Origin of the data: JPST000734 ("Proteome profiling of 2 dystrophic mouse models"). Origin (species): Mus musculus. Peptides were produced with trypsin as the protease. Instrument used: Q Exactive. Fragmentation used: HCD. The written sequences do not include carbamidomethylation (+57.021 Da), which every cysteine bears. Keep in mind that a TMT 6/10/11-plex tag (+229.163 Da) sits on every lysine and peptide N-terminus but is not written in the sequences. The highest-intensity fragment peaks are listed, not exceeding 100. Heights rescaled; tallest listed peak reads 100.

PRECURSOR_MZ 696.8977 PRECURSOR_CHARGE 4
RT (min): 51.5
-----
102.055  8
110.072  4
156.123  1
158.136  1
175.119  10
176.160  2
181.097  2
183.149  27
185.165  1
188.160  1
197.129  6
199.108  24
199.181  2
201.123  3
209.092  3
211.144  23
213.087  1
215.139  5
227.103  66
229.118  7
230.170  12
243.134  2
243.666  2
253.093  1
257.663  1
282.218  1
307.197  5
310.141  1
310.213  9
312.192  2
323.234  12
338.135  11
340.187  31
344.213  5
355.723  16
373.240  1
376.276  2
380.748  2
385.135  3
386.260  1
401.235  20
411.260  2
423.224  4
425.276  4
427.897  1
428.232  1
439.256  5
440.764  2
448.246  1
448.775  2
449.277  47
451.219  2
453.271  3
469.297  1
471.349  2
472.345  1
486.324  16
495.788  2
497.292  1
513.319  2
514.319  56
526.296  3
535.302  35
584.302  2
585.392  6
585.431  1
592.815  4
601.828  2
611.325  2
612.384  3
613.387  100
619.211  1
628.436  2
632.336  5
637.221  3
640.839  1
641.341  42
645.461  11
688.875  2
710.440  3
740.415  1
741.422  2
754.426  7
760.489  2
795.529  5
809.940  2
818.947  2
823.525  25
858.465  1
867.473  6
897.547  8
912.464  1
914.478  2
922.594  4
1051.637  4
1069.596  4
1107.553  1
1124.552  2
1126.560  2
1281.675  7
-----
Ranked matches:
* NGIVPIVEPEILPDGDHDLKR (0.99)
Modifications: only the fixed ones | Elemental formula: C119[13C]8H208N30[15N]2O37 | Calculated monoisotopic mass: 2783.5587 Da | Error: +1.1 ppm | Termini: one end was not made by the enzyme | Order not fixed by the main ion series: G15-D16, L19-K20
Ion assignments:
102.055,immonium E
110.072,immonium H
175.119,y1
183.149,internal-PI-28
197.129,internal-VP
199.108,internal-EP-28
201.123,internal-VE-28
209.092,internal-EP-18
211.144,internal-PI
213.087,internal-PD
215.139,internal-EI-28
227.103,internal-EP
229.118,internal-VE
230.170,whole tag
243.134,internal-EI
253.093,internal-DH
310.213,internal-IVP
323.234,y3^2
340.187,internal-PEI
344.213,b1
373.240,a2
380.748,y4^2
385.135,internal-PDGD
401.235,b2
427.897,y9^3
428.232,y9^3 13C
439.256,internal-PIVE
440.764,y5-17^2
449.277,y5^2
453.271,internal-PEIL
471.349,internal-LK
486.324,a3
497.292,b3-17
514.319,b3
526.296,y7-18^2
535.302,y7^2
584.302,y8-17^2
585.392,a4
592.815,y8^2
613.387,b4
628.436,y3-17
632.336,y9-18^2
637.221,internal-PDGDHD
641.341,y9^2
645.461,y3
688.875,y10-18^2
710.440,b5
754.426,y11^2
760.489,y4
795.529,a6
809.940,y12-18^2
818.947,y12^2
823.525,b6
858.465,y13-18^2
867.473,y13^2
897.547,y5
922.594,b7
1051.637,b8
1069.596,y7
1281.675,y9